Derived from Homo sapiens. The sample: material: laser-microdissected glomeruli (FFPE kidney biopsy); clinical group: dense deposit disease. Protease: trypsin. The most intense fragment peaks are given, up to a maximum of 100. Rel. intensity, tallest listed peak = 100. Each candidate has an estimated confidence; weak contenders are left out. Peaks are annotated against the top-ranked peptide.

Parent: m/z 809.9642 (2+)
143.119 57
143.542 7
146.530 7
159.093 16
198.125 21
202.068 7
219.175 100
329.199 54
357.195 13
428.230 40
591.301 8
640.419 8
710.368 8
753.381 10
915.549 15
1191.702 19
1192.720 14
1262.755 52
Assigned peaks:
915.549	y8
1191.702	y10
1262.755	y11
357.195	b2
428.230	b3
591.301	b4
143.119	a1
329.199	a2
159.093	immonium W
Best hit: [Carbamidomethyl]-LWAYLTIQELLAK
Confidence: 0.35
Measured neutral mass: 1617.914 Da